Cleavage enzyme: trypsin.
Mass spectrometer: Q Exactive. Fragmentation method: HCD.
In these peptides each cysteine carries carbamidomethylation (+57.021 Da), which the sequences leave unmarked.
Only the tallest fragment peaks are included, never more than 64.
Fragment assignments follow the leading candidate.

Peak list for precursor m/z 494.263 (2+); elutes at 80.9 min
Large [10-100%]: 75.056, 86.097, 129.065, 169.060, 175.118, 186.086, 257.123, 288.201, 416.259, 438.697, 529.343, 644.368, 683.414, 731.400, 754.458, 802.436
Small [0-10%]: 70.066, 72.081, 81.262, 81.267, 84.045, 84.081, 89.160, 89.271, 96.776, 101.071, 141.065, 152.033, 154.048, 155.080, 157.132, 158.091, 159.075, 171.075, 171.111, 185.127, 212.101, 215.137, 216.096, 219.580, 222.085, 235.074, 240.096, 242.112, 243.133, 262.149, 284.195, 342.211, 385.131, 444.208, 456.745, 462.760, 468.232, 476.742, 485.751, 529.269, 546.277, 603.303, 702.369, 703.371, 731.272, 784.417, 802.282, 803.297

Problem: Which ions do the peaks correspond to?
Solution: 84.045 immonium Q-NH3, 86.097 immonium L/I, 101.071 immonium Q, 141.065 AS-H2O internal, 158.091 a2, 159.075 AS internal, 169.060 b2-NH3, 175.118 y1, 186.086 b2, 240.096 b3-NH3, 257.123 b3, 288.201 y2, 416.259 y3, 444.208 SDIQ internal, 456.745 y8-H2O^2+, 485.751 parent-NH3^2+, 529.343 y4, 644.368 y5, 731.400 y6, 802.436 y7

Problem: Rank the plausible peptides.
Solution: GQASDIQIR
Conf.: firm
Alternative assignments: none

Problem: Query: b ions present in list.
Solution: b2 and b3.

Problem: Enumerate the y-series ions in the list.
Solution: y1, y2, y3, y4, y5, y6 and y7.

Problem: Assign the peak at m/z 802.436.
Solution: m/z 802.436 is labelled y7, which refers to the last 7 residues (ASDIQIR), charge 1+.

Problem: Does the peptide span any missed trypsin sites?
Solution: There are none.